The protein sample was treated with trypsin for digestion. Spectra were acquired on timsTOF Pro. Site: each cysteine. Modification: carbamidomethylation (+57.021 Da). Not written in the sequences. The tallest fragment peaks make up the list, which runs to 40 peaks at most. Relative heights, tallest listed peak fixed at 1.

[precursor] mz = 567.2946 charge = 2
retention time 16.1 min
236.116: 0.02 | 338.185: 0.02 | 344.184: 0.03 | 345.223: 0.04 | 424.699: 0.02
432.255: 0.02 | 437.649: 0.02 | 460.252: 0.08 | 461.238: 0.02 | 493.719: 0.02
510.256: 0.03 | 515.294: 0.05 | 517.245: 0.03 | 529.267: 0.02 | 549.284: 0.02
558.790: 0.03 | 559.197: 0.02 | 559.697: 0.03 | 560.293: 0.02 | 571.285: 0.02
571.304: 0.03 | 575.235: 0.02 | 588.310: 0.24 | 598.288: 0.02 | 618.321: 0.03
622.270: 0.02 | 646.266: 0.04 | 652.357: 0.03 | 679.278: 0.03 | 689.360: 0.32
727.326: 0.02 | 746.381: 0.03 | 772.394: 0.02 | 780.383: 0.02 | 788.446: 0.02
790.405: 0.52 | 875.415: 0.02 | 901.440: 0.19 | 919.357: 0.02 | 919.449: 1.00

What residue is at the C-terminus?
Arginine, symbol R.

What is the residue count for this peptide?
The peptide is 10 residues long.

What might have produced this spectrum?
{"TIETTQDAVR": "secure"}

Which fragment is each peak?
344.184: b3, 345.223: y3, 460.252: y4, 571.285: y5-17, 588.310: y5, 689.360: y6, 772.394: y7-18, 790.405: y7, 901.440: y8-18, 919.449: y8

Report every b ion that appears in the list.
b3.